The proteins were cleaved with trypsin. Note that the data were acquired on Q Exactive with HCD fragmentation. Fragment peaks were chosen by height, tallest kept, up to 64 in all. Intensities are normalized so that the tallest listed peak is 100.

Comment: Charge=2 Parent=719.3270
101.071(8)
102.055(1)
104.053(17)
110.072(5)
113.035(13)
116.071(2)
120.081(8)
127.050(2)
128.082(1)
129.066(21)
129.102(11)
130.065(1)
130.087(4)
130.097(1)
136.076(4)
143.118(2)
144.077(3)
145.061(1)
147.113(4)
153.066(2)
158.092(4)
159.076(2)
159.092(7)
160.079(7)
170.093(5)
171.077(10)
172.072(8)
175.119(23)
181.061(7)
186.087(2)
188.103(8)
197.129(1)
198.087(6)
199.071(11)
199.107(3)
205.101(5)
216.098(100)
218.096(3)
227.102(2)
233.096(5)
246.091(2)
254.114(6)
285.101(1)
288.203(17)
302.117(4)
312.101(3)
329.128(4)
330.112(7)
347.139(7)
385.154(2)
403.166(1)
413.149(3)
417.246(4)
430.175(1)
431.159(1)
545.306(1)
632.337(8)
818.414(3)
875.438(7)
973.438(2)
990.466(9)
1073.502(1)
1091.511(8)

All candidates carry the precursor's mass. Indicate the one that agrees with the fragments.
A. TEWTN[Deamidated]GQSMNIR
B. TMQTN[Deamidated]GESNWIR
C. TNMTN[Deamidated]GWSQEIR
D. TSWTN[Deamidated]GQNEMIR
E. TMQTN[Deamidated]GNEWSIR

Candidate C, TNMTN[Deamidated]GWSQEIR.

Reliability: 0.99
Peak labels:
y1	175.119
y2	288.203
y3	417.246
y4	545.306
y5	632.337
y6	818.414
y7	875.438
y8	990.466
y9	1091.511
b2	216.098
b3	347.139
y1-NH3	158.092
y8-NH3	973.438
y9-H2O	1073.502
b2-H2O	198.087
b2-NH3	199.071
b3-H2O	329.128
b3-NH3	330.112
b4-H2O	430.175
b4-NH3	431.159
a2	188.103
internal-MT-CO	205.101
internal-NM-CO	218.096
internal-MT	233.096
internal-NM	246.091
immonium Q	101.071
immonium E	102.055
immonium M	104.053
immonium W	159.092